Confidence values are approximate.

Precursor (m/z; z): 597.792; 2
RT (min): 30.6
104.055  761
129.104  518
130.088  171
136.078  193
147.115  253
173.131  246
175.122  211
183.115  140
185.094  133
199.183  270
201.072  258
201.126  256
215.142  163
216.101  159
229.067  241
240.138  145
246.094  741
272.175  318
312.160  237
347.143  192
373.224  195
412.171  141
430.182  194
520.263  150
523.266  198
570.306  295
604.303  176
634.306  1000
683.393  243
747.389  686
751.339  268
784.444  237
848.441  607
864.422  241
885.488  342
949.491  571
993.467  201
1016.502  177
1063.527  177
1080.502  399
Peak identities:
175.122  y_1 +R
272.175  y_2 +P
373.224  y_3 +T
520.263  y_4 +M[+15.9949]
634.306  y_5 +N
747.389  y_6 +I
848.441  y_7 +T
949.491  y_8 +T
1063.527  y_9 +N
246.094  b_2 +MN
347.143  b_3 +T
570.306  y_5-CH4SO
683.393  y_6-CH4SO
784.444  y_7-CH4SO
885.488  y_8-CH4SO
523.266  y_9-H2O²⁺
229.067  b_2-NH3
430.182  b_4-H2O
215.142  int. TI
216.101  int. NT
104.055  M immonium
Putative peptide: MNTTINM[+15.9949]TPR
Match probability: 99%
Close rivals: nothing close
Mods: oxidation on M7; Chemical formula: C47H83N15O17S2; Calculated monoisotopic mass: 1193.5533 Da; Explained intensity: 63%; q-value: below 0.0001; From protein: ATP-dependent protease ATPase subunit HslU (hslU, A0AAW8RD43); Residues: 1-10; Neutral mass: 1193.569 Da; Residues whose order the peaks leave open: none
Probable co-eluting peptide: ISELM[+15.9949]EEAQK, 2+, precursor 597.30. Ions: y_1 147.115, b_2 201.126, y_5 604.303, y_6 751.339, y_7 864.422, y_8 993.467, y_9 1080.502

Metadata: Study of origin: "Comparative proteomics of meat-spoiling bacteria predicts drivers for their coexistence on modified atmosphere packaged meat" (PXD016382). The protease here was trypsin. Which instrument and fragmentation? Q Exactive HF-X and HCD.